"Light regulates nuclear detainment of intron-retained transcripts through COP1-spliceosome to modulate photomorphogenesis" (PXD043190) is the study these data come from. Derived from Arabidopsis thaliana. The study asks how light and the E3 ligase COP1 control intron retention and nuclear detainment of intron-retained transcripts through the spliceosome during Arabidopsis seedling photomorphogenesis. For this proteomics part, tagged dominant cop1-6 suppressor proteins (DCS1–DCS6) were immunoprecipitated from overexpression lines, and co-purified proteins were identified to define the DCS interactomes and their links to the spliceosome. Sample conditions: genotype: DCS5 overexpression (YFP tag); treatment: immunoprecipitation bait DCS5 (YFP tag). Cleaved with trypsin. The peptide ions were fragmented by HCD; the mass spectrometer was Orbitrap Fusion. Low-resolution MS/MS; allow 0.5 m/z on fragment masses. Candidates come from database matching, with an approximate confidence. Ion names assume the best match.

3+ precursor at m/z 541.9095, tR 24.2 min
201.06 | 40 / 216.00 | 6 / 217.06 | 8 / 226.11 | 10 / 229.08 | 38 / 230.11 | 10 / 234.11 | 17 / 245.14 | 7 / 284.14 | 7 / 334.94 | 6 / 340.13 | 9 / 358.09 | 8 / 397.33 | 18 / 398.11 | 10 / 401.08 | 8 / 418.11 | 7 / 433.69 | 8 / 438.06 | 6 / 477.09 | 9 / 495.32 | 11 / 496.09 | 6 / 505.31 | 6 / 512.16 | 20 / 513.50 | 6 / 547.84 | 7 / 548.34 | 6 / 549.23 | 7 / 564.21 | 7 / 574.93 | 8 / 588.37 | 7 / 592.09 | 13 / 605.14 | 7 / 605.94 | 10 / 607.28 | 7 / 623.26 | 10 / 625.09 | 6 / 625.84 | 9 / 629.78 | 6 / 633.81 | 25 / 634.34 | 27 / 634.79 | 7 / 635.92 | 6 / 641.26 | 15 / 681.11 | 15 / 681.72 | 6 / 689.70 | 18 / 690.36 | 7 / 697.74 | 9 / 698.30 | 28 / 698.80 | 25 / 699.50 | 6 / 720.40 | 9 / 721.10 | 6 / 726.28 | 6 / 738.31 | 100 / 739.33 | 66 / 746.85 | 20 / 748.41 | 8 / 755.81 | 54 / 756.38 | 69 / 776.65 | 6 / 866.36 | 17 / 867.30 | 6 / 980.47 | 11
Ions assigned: 234.11 is y2, 397.33 is y3, 641.26 is y5, 738.31 is y6, 866.36 is y7, 433.69 is y7^2, 980.47 is y8, 633.81 is y11^2, 698.30 is y12^2, 755.81 is y13^2, 229.08 is b2, 358.09 is b3, 217.06 is y2-NH3, 623.26 is y5-H2O, 746.85 is y13-H2O^2, 340.13 is b3-H2O, 201.06 is a2, 512.16 is y4 or b5-H2O, 867.30 is y7 iso1
Best candidate: LDEGDNNKPEDYSK, 99%
Mods: none; Elemental formula: C67H102N18O29; Calculated monoisotopic mass: 1622.7060 Da; Precursor error: +0.4 ppm; Bonds covered: 9 of 13; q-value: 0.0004; Measured neutral mass: 1622.707 Da; Stretches of unproven order: G4-N6, E10-D11, S13-K14